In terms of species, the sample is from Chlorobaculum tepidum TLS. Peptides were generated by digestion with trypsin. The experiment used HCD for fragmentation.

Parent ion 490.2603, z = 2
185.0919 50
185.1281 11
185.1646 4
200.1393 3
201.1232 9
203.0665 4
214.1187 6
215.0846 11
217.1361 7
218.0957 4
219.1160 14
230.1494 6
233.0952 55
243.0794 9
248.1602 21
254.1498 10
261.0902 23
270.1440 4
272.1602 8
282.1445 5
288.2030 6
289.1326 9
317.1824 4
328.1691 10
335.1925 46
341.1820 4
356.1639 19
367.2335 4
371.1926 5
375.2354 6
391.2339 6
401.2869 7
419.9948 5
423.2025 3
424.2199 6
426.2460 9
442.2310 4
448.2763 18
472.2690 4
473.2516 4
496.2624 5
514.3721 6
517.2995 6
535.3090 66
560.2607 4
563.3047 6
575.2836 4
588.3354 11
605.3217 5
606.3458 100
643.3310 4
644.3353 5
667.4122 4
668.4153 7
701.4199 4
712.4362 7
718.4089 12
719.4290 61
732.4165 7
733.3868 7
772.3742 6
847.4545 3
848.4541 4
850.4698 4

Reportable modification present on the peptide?
No, there is none to report.

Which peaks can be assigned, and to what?
248.1602: y2
335.1925: y3
448.2763: y4
535.3090: y5
606.3458: y6
719.4290: y7
850.4698: y8
261.0902: b2
230.1494: y2-H2O
317.1824: y3-H2O
517.2995: y5-H2O
588.3354: y6-H2O
701.4199: y7-H2O
243.0794: b2-H2O
356.1639: b3-H2O
233.0952: a2
185.1281: LA internal
201.1232: SL internal
254.1498: LAS-H2O internal
272.1602: LAS internal

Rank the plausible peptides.
EMLASLSTK (almost certain)